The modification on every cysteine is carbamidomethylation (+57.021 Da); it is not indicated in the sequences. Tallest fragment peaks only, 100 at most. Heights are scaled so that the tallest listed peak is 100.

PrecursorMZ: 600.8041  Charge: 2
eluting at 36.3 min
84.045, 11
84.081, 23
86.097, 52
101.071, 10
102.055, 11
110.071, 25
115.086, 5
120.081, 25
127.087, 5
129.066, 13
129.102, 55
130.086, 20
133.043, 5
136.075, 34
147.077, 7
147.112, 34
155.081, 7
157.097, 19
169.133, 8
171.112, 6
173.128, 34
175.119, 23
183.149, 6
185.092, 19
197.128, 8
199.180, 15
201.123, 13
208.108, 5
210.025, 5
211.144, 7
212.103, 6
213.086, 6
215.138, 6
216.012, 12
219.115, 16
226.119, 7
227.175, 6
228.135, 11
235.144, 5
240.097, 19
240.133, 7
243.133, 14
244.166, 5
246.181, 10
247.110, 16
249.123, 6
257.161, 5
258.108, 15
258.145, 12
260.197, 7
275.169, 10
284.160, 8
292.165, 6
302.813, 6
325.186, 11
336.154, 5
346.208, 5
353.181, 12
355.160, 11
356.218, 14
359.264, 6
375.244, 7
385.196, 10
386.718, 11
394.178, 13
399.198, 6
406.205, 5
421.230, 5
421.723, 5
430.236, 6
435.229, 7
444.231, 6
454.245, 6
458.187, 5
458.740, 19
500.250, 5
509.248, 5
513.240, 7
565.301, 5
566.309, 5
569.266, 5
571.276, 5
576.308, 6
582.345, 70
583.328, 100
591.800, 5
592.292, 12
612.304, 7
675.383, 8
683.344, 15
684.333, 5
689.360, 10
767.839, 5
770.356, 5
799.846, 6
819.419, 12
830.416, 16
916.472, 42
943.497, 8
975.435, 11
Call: EQLFAVNHDK
Assignment confidence: 99%
Modified residues: none; Formula: C53H81N15O17; Precursor error: +0.1 ppm; Bonds covered: 7 of 9; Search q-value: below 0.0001; From protein: Presequence protease, mitochondrial (Pitrm1, Q8K411); Protein's organism: Mus musculus; Measured neutral mass: 1199.594 Da
Fragment ions:
y1: 147.11
y3: 399.20
y4: 513.24
y5: 612.30
y6: 683.34
y7: 830.42
y8: 943.50
b2: 258.11
y1-H2O: 129.10
y1-NH3: 130.09
b2-H2O: 240.10
b3-H2O: 353.18
b4-H2O: 500.25
a1: 102.06
parent-H2O²⁺: 591.80
parent-NH3²⁺: 592.29
imm. E-H2O: 84.05
imm. K-NH3: 84.08
imm. L/I: 86.10
imm. Q: 101.07
imm. H: 110.07
imm. F: 120.08
Likely also present: SPVYKNPTPGSSELAQK [z=3] - b2 185.09, y2 275.17, b3 284.16, y3 346.21, b6 689.36, y8 819.42, y9 916.47

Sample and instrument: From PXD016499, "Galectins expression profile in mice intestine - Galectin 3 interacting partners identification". Material from Mus musculus was analysed. The protease used was trypsin. The fragmentation method was HCD.